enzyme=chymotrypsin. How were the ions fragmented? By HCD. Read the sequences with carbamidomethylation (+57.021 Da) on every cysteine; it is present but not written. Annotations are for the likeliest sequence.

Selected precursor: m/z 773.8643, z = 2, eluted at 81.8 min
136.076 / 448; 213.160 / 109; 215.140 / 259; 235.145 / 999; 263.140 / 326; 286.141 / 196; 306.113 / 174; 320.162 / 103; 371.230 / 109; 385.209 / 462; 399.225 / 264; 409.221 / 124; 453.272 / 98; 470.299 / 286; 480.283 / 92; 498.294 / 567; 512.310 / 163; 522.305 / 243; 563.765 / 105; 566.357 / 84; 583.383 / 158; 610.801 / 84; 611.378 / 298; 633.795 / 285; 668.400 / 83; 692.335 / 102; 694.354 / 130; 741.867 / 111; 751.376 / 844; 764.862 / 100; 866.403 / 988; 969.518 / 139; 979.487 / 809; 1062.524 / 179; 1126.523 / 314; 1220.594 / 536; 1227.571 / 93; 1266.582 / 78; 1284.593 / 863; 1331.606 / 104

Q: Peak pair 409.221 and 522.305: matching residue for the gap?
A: Difference 113.084, in line with leucine or isoleucine (L/I) (residue mass 113.084).

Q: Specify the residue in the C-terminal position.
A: It is phenylalanine (F).

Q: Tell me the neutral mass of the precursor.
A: By the relation M = (m/z − 1.00728) × 2, M is 1545.714 Da.

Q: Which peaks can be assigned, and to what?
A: imm. Y = 136.076, a2 = 235.145, b2 = 263.140, int. LDG = 286.141, int. GTM[+15.9949] = 306.113, b3 = 320.162, y3 = 409.221, y4 = 522.305, y10 2+ = 563.765, y12-H2O 2+ = 633.795, y13 2+ = 692.335, y6 = 694.354, precursor-CH4SO 2+ = 741.867, y7 = 751.376, precursor-H2O 2+ = 764.862, y8 = 866.403, y9 = 979.487, y10-CH4SO = 1062.524, y10 = 1126.523, y12-CH4SO = 1220.594, y11 = 1227.571, y12-H2O = 1266.582, y12 = 1284.593

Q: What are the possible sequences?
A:
- YVGTM[+15.9949]LDGGDLSRF | near certain, 99%

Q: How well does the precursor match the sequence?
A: That is an error of +0.5 ppm, since the calculated m/z is 773.8639.

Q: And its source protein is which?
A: Uromodulin (UMOD, P07911), residues 486 to 499.

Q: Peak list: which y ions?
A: y3, y4, y6, y7, y8, y9, y10, y11, y12 and y13.